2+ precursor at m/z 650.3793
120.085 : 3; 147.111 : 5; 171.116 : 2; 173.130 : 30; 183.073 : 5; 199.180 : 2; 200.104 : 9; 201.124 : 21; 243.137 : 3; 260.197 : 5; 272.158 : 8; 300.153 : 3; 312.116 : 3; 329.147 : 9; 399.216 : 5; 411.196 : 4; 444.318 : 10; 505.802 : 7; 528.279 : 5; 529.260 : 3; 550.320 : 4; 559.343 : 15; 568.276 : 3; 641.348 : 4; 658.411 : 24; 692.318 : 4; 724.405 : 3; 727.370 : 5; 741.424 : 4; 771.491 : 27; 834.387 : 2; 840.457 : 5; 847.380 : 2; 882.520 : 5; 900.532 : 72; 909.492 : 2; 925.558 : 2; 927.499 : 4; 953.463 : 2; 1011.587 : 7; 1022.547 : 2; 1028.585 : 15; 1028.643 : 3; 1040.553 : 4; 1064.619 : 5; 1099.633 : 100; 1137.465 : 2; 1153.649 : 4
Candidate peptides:
  TVAQEIVDAILK (99%)
Chemical formula: C58H102N14O19 | Explained intensity: 84% | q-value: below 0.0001 | Order not fixed by the main ion series: T1-V2, A9-I10
Peak identities: 147.111 -> y1, 260.197 -> y2, 444.318 -> y4, 559.343 -> y5, 658.411 -> y6, 771.491 -> y7, 900.532 -> y8, 1028.585 -> y9, 1099.633 -> y10, 550.320 -> y10^2, 201.124 -> b2, 272.158 -> b3, 529.260 -> b5, 741.424 -> b7, 1040.553 -> b10, 1153.649 -> b11, 882.520 -> y8-H2O, 1011.587 -> y9-NH3, 505.802 -> y9-H2O^2, 1022.547 -> b10-H2O, 173.130 -> a2, 200.104 -> AQ internal, 300.153 -> DAI internal, 329.147 -> AQE internal

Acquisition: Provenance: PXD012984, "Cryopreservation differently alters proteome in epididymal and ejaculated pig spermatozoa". This sample is of Sus scrofa domesticus origin. Enzyme: trypsin. Data acquired on TripleTOF 5600.